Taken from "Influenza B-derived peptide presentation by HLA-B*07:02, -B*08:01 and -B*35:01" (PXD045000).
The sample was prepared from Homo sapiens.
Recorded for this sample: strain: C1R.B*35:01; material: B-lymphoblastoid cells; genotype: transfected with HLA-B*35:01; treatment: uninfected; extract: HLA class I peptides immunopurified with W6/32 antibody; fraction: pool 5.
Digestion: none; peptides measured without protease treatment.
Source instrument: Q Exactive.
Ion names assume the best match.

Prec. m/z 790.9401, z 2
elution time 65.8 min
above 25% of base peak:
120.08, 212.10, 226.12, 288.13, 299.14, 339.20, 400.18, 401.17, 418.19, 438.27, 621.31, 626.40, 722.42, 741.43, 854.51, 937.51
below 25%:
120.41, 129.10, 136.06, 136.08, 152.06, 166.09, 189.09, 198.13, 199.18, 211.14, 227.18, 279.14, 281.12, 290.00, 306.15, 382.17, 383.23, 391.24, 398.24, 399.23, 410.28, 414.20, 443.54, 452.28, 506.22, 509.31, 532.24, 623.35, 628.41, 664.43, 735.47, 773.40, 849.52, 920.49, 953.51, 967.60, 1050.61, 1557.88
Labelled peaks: 418.19 y4, 401.17 y4-NH3, 339.20 IPQ internal, 438.27 PQLV internal, 400.18 y4-H2O, 199.18 a2, 509.31 PQLVA internal, 623.35 PQLVAN internal, 664.43 b6, 735.47 b7, 189.09 y2-H2O, 227.18 b2, 849.52 b8, 532.24 y5, 398.24 LVAN internal, 452.28 b4
Leading candidate: LIPQLVANVTNPNST, firm, 99%
Error: +5.5 ppm | Explained intensity: 33% | Bonds covered: 7 of 14 | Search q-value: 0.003 | Protein's organism: Homo sapiens | Precursor neutral mass: 1579.866 Da | Residues the ladder does not order: P3-Q4, L5-V6, V9-T10, P12-T15